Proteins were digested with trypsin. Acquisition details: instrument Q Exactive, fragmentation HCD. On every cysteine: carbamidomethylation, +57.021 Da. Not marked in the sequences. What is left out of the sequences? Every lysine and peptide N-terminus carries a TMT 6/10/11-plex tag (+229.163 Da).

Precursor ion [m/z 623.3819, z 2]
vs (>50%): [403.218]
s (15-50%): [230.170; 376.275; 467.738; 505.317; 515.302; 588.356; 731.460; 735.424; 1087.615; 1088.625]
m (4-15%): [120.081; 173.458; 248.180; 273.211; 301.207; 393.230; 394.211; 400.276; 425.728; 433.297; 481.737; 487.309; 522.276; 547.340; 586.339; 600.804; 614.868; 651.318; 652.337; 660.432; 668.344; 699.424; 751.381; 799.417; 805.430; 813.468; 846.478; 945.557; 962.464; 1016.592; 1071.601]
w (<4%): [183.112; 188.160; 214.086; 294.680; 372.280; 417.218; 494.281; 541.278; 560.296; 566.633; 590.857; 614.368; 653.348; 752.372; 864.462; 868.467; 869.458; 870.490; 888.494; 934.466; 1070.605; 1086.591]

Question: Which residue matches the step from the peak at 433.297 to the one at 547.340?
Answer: The residue matching the gap of 114.043 is asparagine (N), residue mass 114.043.

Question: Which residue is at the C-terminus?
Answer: Lysine (K)

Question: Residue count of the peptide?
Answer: Number of residues: 8.

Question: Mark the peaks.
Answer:
y1 376.275
y2 433.297
y3 547.340
y5 731.460
y7 945.557
b1 301.207
b2 400.276
b3 515.302
b4 586.339
b5 699.424
b6 813.468
b7 870.490
a1 273.211
a2 372.280
a3 487.309
parent-NH3^2 614.868
whole tag 230.170

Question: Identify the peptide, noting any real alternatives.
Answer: AVDALNGK [high, 99%]